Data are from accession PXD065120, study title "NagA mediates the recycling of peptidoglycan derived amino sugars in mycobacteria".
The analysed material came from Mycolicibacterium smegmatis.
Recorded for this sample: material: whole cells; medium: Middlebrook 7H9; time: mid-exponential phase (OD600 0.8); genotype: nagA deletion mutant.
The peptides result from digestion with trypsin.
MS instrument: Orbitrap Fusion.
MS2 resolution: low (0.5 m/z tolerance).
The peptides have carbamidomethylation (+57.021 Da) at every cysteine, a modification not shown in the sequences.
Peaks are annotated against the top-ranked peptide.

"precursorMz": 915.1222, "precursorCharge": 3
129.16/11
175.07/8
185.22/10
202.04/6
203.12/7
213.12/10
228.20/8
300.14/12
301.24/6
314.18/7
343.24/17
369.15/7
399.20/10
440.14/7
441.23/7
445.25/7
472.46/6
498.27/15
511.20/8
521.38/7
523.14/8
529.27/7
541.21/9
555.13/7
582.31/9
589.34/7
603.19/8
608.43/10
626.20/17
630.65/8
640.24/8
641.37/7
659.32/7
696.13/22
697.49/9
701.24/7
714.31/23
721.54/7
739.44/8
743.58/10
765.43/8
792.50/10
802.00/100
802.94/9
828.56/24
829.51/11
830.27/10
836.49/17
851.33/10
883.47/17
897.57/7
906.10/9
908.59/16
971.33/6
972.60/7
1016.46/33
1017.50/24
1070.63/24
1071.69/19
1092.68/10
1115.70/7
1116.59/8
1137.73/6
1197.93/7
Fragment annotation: {"1016.46": "y10", "1070.63": "b10", "1017.50": "y10 isotope", "828.56": "y8", "714.31": "y7-NH3", "1071.69": "b10 isotope", "343.24": "y3", "883.47": "b8-NH3", "129.16": "y1-H2O", "829.51": "y8 isotope", "185.22": "b2-H2O", "906.10": "b18-H2O^2", "175.07": "a2", "228.20": "y2-H2O", "314.18": "b3-H2O", "203.12": "b2", "897.57": "y9-H2O", "1115.70": "y11", "529.27": "y5", "445.25": "b4", "472.46": "y4"}
Assignment: TTELKPDDAVPDSSATVTSPTTGEPVK
Estimated confidence: 0.99
Other contenders: none
Molecular formula: C116H191N29O47 | Calculated monoisotopic mass: 2742.3447 Da | Precursor error: +0.0 ppm | Explained intensity: 37% | Protein match: Ribose/xylose/arabinose/galactoside ABC-type transport systems, permease components (MSMEG_3601, A0QYB6) | Neutral mass: 2742.345 Da